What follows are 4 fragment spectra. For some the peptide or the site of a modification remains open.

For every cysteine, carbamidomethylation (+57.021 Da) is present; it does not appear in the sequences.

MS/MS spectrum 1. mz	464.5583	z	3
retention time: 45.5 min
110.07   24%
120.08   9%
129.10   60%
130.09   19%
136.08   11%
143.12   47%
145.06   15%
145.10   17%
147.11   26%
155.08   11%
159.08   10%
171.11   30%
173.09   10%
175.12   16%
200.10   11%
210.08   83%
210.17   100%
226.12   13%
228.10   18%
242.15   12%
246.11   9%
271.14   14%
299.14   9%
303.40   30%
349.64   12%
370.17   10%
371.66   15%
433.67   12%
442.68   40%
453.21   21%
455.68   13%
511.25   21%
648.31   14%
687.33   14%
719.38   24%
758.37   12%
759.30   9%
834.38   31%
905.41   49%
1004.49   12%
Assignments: 147.11: y1, 511.25: y5, 648.31: y6, 834.38: y8, 905.41: y9, 453.21: y9^2+, 1004.49: y10, 145.06: b2, 246.11: b3, 129.10: y1-H2O, 130.09: y1-NH3, 228.10: b3-H2O, 299.14: b4-H2O, 370.17: b5-H2O, 242.15: int(AAV), 110.07: immonium H, 136.08: immonium Y
Candidates, best first:
  SGTAAVAGEHSGGYK: very strong
Protein match: Levy, isoform A (levy, Q9W1N3)
Order taken from the database: S1-G2, G8-E9, S11-Y14

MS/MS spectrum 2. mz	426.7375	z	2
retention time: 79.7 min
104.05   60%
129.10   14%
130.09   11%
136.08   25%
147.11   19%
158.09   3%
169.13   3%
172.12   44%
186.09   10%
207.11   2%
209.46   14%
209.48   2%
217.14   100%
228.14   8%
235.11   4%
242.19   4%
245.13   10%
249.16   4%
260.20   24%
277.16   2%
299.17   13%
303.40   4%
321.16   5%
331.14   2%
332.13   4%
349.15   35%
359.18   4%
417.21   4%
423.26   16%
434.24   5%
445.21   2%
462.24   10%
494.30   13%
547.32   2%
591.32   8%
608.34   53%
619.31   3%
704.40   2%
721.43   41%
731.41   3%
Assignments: 147.11: y1, 260.20: y2, 423.26: y3, 494.30: y4, 608.34: y5, 721.43: y6, 245.13: b2, 359.18: b3, 129.10: y1-H2O, 130.09: y1-NH3, 242.19: y2-H2O, 591.32: y5-NH3, 704.40: y6-NH3, 217.14: a2, 158.09: int(NA-CO), 186.09: int(NA), 207.11: int(AY-CO), 228.14: int(LN), 235.11: int(AY), 249.16: int(YL-CO), 277.16: int(YL), 299.17: int(LNA), 349.15: int(NAY), 462.24: int(LNAY), 104.05: immonium M, 136.08: immonium Y
Candidates, best first:
  MLNAYLK: very strong
Protein match: Levy, isoform A (levy, Q9W1N3)
Order taken from the database: none

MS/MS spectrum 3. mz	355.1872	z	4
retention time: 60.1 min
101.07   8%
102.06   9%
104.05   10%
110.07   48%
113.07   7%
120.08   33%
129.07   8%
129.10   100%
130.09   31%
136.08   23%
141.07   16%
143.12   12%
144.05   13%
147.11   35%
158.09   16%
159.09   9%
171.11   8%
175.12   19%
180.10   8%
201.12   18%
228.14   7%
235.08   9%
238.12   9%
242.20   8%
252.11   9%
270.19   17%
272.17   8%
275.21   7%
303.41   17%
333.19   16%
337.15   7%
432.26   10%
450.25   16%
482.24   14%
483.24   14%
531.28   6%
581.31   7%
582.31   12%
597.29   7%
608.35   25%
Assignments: 147.11: y1, 333.19: y2, 432.26: y3, 531.28: y9^2+, 171.11: b2, 228.14: b3, 129.10: y1-H2O, 130.09: y1-NH3, 272.17: y4-NH3^2+, 143.12: a2, 102.06: immonium E, 110.07: immonium H, 136.08: immonium Y, 159.09: immonium W
Candidates, best first:
  VAGEHSGGYKVWK: very strong
Protein match: Levy, isoform A (levy, Q9W1N3)
Order taken from the database: V1-A2, H5-K10

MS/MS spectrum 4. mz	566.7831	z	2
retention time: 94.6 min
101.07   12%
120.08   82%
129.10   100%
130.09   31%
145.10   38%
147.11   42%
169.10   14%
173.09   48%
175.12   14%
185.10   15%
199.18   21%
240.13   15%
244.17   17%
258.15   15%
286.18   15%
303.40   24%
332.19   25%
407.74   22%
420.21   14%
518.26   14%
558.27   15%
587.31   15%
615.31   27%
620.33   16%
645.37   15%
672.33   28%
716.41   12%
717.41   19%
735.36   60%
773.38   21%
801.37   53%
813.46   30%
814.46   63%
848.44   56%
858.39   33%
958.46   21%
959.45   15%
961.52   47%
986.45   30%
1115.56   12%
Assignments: 147.11: y1, 332.19: y3, 518.26: y5, 185.10: b1, 615.31: b4, 672.33: b5, 801.37: b6, 858.39: b7, 986.45: b8, 129.10: y1-H2O, 130.09: y1-NH3, 258.15: y2-NH3, 587.31: a4, 773.38: a6, 958.46: a8, 558.27: parent-NH3^2+, 101.07: immonium Q, 120.08: immonium F
Candidates, best first:
  (fo)-RFPWGEGQK: moderate

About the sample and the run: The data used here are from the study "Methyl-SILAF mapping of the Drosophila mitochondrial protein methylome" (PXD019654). The sample material stems from Drosophila melanogaster. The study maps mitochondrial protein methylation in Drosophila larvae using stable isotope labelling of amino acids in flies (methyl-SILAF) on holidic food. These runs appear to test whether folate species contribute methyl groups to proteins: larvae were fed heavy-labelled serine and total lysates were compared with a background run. Larvae grown on holidic food with light or isotope-labelled serine; total larval proteins reduced, alkylated, trypsin-digested, desalted on C18; LC-MS/MS on Q Exactive HF. The peptides come from proteins digested with trypsin. Ion dissociation was performed by HCD.